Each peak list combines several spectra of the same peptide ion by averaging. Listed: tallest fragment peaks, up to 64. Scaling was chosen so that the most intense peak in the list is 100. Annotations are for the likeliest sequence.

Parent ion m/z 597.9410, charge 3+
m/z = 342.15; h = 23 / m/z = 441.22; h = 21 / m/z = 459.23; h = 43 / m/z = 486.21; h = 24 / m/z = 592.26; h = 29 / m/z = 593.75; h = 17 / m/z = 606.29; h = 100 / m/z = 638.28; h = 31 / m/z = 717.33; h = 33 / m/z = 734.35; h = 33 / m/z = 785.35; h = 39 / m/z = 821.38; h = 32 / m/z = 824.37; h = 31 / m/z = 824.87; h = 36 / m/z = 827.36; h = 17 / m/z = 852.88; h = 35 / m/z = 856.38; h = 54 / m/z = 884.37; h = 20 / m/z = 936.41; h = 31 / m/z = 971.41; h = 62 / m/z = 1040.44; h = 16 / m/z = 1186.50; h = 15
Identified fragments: 342.15 internal FGH; 441.22 y_4-H2O; 459.23 y_4; 486.21 b_10(2+); 592.26 parent-NH3(3+); 593.75 b_12(2+); 606.29 y_5; 638.28 b_7; 717.33 y_6-NH3; 734.35 y_6; 785.35 b_8; 821.38 y_7; 824.37 y_15(2+); 824.87 y_15(2+) iso1; 852.88 y_16(2+); 856.38 b_9; 936.41 y_8; 971.41 b_10; 1040.44 b_11-H2O; 1186.50 b_12
Sequence: SGGGIHEFADSQFGHVF
Probability correct: 99%
Modifications: none
Molecular formula: C81H110N22O25
Explained intensity: 95%
Bonds covered: 9 of 16
Order not fixed by the main ion series: G3-E7, G14-F17

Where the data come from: In terms of species, the sample is from Zea mays. The peptide ions were fragmented by CID.